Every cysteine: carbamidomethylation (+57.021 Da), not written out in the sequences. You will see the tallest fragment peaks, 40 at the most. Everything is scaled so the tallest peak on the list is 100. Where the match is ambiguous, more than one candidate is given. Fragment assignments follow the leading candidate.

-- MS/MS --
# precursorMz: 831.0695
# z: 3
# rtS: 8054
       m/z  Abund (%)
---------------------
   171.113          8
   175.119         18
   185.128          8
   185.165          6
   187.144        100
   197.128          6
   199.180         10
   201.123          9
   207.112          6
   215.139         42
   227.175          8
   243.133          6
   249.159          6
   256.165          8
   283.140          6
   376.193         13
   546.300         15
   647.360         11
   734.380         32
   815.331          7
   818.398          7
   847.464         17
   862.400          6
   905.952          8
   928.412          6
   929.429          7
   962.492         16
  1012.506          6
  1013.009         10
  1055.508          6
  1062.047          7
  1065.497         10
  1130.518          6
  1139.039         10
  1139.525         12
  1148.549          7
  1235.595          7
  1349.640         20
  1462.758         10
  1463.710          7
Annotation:
  175.119 y1
  376.193 y3
  546.300 y5
  734.380 y7
  847.464 y8
  962.492 y9
  1235.595 y11
  1349.640 y12
  1065.497 y20++
  1139.039 y21++
  215.139 b2
  1130.518 y21-NH3++
  197.128 b2-H2O
  187.144 a2
  171.113 internal GI
  201.123 internal IS
Ranking:
1) TLFSADAEGHINSWDISTGISNR [99%]
Formula: C107H163N31O38
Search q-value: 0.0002
Organism: Caenorhabditis elegans
Order taken from the database: T1-L2, S4-I11, S13-W14, S17-T18, G19-I20, S21-N22

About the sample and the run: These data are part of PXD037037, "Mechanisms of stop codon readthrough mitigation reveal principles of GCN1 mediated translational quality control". The study's record names Caenorhabditis elegans and Homo sapiens. The digest was prepared with trypsin. Precursors were fragmented using HCD; instrument: Q Exactive HF.